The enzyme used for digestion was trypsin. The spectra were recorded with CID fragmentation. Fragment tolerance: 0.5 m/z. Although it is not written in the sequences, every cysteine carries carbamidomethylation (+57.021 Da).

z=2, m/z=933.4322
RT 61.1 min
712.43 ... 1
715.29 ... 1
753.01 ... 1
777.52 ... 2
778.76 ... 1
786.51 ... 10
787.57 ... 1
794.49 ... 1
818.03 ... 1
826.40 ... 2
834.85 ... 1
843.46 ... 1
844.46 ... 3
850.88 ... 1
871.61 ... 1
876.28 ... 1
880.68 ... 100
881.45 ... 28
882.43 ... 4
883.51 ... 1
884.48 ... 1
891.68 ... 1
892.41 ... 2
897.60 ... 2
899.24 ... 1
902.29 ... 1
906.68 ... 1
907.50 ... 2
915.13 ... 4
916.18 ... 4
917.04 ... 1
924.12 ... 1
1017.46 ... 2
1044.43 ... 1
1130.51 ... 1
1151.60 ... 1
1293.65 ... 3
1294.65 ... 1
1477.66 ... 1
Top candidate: FFPTAEESIEYYNQK
Certainty: 90%
Mods: none | Elemental formula: C87H120N18O28 | Share of listed intensity explained: 8% | Bond coverage: 2 of 14 | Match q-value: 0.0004 | Precursor neutral mass: 1864.850 Da
Annotated peaks:
712.43 ... 1 "unknown"
715.29 ... 1 "unknown"
753.01 ... 1 "unknown"
777.52 ... 2 "y(13)-H2O++"
778.76 ... 1 "unknown"
786.51 ... 10 "y(13)++"
787.57 ... 1 "unknown"
794.49 ... 1 "unknown"
818.03 ... 1 "unknown"
826.40 ... 2 "unknown"
834.85 ... 1 "unknown"
843.46 ... 1 "unknown"
844.46 ... 3 "y(6)"
850.88 ... 1 "unknown"
871.61 ... 1 "unknown"
876.28 ... 1 "unknown"
880.68 ... 100 "unknown"
881.45 ... 28 "unknown"
882.43 ... 4 "unknown"
883.51 ... 1 "unknown"
884.48 ... 1 "unknown"
891.68 ... 1 "unknown"
892.41 ... 2 "unknown"
897.60 ... 2 "unknown"
899.24 ... 1 "unknown"
902.29 ... 1 "unknown"
906.68 ... 1 "unknown"
907.50 ... 2 "unknown"
915.13 ... 4 "unknown"
916.18 ... 4 "unknown"
917.04 ... 1 "unknown"
924.12 ... 1 "unknown"
1017.46 ... 2 "unknown"
1044.43 ... 1 "unknown"
1130.51 ... 1 "unknown"
1151.60 ... 1 "unknown"
1293.65 ... 3 "unknown"
1294.65 ... 1 "unknown"
1477.66 ... 1 "unknown"